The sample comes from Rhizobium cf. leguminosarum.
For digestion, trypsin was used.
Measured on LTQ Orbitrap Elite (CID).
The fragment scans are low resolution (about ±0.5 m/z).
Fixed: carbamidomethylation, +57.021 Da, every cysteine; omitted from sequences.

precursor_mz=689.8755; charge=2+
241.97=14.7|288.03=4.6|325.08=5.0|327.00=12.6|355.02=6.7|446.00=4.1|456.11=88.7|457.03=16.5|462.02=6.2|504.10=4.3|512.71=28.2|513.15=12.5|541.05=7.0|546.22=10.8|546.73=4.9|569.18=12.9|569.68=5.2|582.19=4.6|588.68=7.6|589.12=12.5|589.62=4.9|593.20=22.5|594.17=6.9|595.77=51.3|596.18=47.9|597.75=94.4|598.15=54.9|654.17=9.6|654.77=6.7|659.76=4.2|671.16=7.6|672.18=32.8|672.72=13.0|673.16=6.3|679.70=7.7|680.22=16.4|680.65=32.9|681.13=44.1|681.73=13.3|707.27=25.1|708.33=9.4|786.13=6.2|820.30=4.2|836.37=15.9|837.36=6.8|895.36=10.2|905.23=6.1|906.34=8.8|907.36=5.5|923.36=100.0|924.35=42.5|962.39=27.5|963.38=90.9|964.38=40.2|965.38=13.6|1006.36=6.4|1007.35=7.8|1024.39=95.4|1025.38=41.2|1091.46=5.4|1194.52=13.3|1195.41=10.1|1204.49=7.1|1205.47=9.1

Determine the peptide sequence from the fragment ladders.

The uncharged mass of the precursor at m/z 689.8755 (2+) is 1377.736 Da.

y-ion ladder, read starting at the C-terminus, from H2O plus a proton (19.018):
y2 288.03: +269.01 = maybe L/I + R; order not shown
y? 593.20: +305.17 = a gap, left open
y? 707.27: +114.07 = N
y? 836.37: +129.10 = E
y? 923.36: +86.99 = S
y? 1024.39: +101.03 = T
y? 1194.52: +170.13 = maybe A + V, or G + L/I; order not shown
Last y -> MH+ (whole peptide): 184.22 = maybe A + L/I, or P + S; order not shown

Reading from the N-terminal end, the b series starts at a proton (1.007):
b? 241.97: +240.96 = maybe K/Q + L/I; order not shown
b? 355.02: +113.05 = L/I
b? 672.18: +317.16 = maybe M + W; order not shown
b? 786.13: +113.95 = N
b? 1091.46: +305.33 = a gap, left open
b? 1204.49: +113.03 = L/I
From: last b ion; to: whole peptide (MH+ - H2O); difference: 156.24 = R

From b 241.97, y 1194.52 and the neutral mass: 56.74 = G

Sequence with mass gaps: [184.22]GLTSEN[305.33]LR. Any L could be I.

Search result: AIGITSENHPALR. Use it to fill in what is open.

The gap of 184.22 is AI, calculated 184.121.
The gap of 305.33 is HPA, calculated 305.149.
The peptide's calculated mass is 1377.736 Da.

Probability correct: 0.99
Explained peaks: b3 at 241.97 | y2 at 288.03 | b4 at 355.02 | y4 or b5 at 456.11 | y9^2+ at 512.71 | b11^2+ at 546.22 | y10^2+ at 569.18 | y11-H2O^2+ at 588.68 | y5 at 593.20 | y5 13C at 594.17 | y11^2+ at 597.75 | b7-H2O or y12^2+ at 654.17 | b7 at 672.18 | precursor-H2O^2+ at 681.13 | y6 at 707.27 | y6 13C at 708.33 | b8 at 786.13 | y7 at 836.37 | y7 13C at 837.36 | a9 at 895.36 | b9-NH3 or y8-NH3 at 906.34 | y8 at 923.36 | y8 13C at 924.35 | y9-H2O at 1006.36 | y9-NH3 at 1007.35 | y9 at 1024.39 | y9 13C at 1025.38 | b11 at 1091.46 | y11 at 1194.52 | y11 13C at 1195.41 | b12 at 1204.49